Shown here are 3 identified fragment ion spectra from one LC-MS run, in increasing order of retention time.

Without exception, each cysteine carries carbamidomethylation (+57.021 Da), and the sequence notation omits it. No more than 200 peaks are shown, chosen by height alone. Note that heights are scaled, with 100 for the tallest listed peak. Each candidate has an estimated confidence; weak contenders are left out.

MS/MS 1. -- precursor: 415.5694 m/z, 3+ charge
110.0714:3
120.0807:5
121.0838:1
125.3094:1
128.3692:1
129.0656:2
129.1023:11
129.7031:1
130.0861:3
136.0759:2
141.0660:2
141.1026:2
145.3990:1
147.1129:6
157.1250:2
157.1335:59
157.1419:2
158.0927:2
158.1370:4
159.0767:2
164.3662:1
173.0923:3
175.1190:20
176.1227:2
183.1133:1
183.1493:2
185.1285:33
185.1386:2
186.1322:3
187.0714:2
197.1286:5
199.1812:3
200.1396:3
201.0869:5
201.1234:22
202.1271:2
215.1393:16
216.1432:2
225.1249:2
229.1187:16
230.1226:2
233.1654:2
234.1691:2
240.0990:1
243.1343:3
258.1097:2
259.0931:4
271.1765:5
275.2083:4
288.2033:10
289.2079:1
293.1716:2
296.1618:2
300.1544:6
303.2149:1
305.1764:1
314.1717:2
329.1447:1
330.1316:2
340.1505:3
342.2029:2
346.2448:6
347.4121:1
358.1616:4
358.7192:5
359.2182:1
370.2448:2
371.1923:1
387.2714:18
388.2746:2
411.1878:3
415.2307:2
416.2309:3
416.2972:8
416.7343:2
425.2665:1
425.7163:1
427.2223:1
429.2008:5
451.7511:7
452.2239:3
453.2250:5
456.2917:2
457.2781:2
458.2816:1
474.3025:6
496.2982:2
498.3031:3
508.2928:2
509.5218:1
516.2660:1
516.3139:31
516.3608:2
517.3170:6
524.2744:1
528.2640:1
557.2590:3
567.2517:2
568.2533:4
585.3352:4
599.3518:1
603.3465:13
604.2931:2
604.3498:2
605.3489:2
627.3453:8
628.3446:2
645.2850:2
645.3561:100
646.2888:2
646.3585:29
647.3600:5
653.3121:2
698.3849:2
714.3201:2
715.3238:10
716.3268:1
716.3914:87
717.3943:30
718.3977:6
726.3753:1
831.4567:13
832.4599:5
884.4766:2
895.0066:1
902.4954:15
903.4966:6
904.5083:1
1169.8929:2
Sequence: VEIADIEQAKK isolated at M+1 (near certain, 99%)
Ions assigned: 147.1129 = y1+; 275.2083 = y2+; 346.2448 = y3+; 474.3025 = y4+; 603.3465 = y5+; 358.7192 = y6++; 831.4567 = y7+; 902.4954 = y8+; 451.7511 = y8++; 508.2928 = y9++; 229.1187 = b2+; 342.2029 = b3+; 528.2640 = b5+; 129.1023 = y1-H2O+; 130.0861 = y1-NH3+; 456.2917 = y4-H2O+; 457.2781 = y4-NH3+; 585.3352 = y5-H2O+; 293.1716 = y5-H2O++; 884.4766 = y8-H2O+; 201.1234 = a2+; 202.1271 = a2+ iso1; 230.1226 = b2+ iso1; 359.2182 = y6++ iso1; 458.2816 = y4-NH3+ iso1; 604.3498 = y5+ iso1; 605.3489 = y5+ iso2; 832.4599 = y7+ iso1; 903.4966 = y8+ iso1

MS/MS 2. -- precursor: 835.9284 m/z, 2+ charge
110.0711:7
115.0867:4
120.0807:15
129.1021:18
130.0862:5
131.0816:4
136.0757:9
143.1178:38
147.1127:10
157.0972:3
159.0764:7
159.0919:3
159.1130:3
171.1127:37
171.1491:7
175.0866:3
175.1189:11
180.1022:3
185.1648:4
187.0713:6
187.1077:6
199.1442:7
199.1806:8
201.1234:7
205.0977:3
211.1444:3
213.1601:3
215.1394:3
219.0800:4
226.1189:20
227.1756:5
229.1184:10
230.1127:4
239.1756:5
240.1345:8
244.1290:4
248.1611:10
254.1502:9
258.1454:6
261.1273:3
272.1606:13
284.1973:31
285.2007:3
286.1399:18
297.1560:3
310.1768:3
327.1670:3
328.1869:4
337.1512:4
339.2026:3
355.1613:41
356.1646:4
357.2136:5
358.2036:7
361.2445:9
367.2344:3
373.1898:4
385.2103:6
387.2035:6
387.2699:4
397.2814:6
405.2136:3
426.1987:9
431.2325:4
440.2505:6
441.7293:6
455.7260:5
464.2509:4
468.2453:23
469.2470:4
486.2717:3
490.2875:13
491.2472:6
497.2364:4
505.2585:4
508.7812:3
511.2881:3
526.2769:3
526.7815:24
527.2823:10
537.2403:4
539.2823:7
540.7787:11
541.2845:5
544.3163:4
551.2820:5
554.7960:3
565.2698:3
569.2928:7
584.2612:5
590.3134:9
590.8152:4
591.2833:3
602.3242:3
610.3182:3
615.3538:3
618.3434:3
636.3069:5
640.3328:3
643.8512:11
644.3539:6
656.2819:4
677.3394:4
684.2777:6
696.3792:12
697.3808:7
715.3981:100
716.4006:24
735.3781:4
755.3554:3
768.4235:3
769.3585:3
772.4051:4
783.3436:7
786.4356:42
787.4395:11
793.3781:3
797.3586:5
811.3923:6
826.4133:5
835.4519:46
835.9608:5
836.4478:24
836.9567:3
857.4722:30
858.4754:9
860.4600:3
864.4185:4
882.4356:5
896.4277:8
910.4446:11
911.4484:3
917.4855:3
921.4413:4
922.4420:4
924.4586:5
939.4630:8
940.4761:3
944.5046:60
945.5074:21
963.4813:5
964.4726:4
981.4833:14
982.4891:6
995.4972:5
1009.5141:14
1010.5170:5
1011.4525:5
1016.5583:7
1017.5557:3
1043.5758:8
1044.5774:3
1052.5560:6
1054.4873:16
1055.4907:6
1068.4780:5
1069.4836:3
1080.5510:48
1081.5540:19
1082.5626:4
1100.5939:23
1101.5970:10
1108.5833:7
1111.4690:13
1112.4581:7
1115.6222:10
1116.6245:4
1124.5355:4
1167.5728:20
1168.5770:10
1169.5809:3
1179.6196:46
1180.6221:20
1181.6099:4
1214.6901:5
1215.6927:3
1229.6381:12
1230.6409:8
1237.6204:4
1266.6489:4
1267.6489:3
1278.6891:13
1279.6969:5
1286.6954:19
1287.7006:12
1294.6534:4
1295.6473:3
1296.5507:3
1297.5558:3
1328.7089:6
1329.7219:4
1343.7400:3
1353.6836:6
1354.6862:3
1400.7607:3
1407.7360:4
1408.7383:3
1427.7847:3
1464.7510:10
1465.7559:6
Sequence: FGISVLDQN(deam)GHDLVR (very likely, 85%)
Ions assigned: 175.1189 = y1+; 387.2699 = y3+; 696.3792 = y6+; 939.4630 = y8+; 1054.4873 = y9+; 1167.5728 = y10+; 1266.6489 = y11+; 1353.6836 = y12+; 677.3394 = y12++; 205.0977 = b2+; 405.2136 = b4+; 860.4600 = b8+; 921.4413 = y8-H2O+; 387.2035 = b4-H2O+; 486.2717 = b5-H2O+; 110.0711 = imm. H; 120.0807 = imm. F; 697.3808 = y6+ iso1; 922.4420 = y8-H2O+ iso1; 1055.4907 = y9+ iso1; 1168.5770 = y10+ iso1; 1169.5809 = y10+ iso2; 1267.6489 = y11+ iso1; 1354.6862 = y12+ iso1

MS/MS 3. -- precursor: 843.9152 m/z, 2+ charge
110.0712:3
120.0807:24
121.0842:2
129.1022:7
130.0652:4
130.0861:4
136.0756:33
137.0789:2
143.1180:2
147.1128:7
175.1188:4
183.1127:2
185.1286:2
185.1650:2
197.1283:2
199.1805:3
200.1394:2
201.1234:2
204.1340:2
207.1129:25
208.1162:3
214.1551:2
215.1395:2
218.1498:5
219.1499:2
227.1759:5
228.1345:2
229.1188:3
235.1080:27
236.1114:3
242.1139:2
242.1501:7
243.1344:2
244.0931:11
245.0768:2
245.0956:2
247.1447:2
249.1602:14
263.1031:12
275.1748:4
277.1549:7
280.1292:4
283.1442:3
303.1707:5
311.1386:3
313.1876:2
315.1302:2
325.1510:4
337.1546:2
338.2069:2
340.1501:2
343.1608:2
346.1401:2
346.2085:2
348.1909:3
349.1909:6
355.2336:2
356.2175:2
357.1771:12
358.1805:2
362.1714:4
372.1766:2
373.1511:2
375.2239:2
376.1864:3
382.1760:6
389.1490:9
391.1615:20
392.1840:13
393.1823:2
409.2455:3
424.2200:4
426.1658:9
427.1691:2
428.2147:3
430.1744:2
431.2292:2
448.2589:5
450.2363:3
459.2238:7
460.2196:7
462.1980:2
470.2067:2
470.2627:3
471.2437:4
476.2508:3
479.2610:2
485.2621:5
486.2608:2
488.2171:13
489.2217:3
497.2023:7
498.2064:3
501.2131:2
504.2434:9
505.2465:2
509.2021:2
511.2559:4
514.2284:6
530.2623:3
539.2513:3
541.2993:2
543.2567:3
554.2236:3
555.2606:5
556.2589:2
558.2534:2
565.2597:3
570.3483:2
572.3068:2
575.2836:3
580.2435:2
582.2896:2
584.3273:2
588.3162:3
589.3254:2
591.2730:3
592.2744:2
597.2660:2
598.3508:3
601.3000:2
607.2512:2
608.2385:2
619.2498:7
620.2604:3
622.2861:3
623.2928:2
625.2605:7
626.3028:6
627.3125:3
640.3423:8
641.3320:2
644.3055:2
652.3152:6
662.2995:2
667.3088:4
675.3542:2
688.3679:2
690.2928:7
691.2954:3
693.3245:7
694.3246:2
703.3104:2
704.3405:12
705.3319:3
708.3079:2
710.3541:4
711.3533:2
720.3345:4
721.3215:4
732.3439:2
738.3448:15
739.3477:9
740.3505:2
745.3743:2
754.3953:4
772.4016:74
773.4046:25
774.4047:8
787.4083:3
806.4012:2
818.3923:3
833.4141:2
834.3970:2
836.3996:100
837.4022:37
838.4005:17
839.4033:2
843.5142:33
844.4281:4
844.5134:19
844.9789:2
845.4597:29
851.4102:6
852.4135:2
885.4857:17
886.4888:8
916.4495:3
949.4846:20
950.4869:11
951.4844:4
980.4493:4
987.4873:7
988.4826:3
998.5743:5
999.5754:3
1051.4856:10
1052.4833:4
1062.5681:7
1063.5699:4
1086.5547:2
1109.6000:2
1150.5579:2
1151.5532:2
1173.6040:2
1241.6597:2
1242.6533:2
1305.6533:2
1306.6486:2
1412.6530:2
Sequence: AYFDQLIPSGM(ox)VMAK (near certain, 99%)
Ions assigned: 147.1128 = y1+; 218.1498 = y2+; 349.1909 = y3+; 448.2589 = y4+; 652.3152 = y6+; 836.3996 = y8+; 949.4846 = y9+; 1062.5681 = y10+; 1305.6533 = y12+; 235.1080 = b2+; 382.1760 = b3+; 497.2023 = b4+; 625.2605 = b5+; 738.3448 = b6+; 129.1022 = y1-H2O+; 130.0861 = y1-NH3+; 200.1394 = y2-H2O+; 201.1234 = y2-NH3+; 431.2292 = y4-NH3+; 588.3162 = y6-CH4SO+; 772.4016 = y8-CH4SO+; 818.3923 = y8-H2O+; 885.4857 = y9-CH4SO+; 998.5743 = y10-CH4SO+; 1173.6040 = y11-NH3+; 1241.6597 = y12-CH4SO+; 607.2512 = b5-H2O+; 608.2385 = b5-NH3+; 720.3345 = b6-H2O+; 721.3215 = b6-NH3+; 833.4141 = b7-H2O+; 834.3970 = b7-NH3+; 207.1129 = a2+; 597.2660 = a5+; 710.3541 = a6+; 242.1139 = int(PSG); 355.2336 = int(QLI); 357.1771 = int(DQL); 389.1490 = int(PSGM(ox)); 391.1615 = int(FDQ); 426.1658 = int(YFD); 470.2627 = int(DQLI); 488.2171 = int(PSGM(ox)V); 504.2434 = int(FDQL); 554.2236 = int(YFDQ); 120.0807 = imm. F; 136.0756 = imm. Y; 121.0842 = imm. F iso1; 137.0789 = imm. Y iso1; 208.1162 = a2+ iso1; 236.1114 = b2+ iso1; 358.1805 = int(DQL) iso1; 427.1691 = int(YFD) iso1; 489.2217 = int(PSGM(ox)V) iso1; 498.2064 = b4+ iso1; 505.2465 = int(FDQL) iso1; 711.3533 = a6+ iso1; 739.3477 = b6+ iso1; 740.3505 = b6+ iso2; 773.4046 = y8-CH4SO+ iso1; 774.4047 = y8-CH4SO+ iso2; 837.4022 = y8+ iso1; 838.4005 = y8+ iso2; 839.4033 = y8+ iso3; 886.4888 = y9-CH4SO+ iso1; 950.4869 = y9+ iso1; 951.4844 = y9+ iso2; 999.5754 = y10-CH4SO+ iso1; 1063.5699 = y10+ iso1; 1242.6533 = y12-CH4SO+ iso1; 1306.6486 = y12+ iso1

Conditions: Species of origin: Dehalobacter restrictus. Cleaved with trypsin. Instrument used: Orbitrap Exploris 480. Fragmentation used: HCD.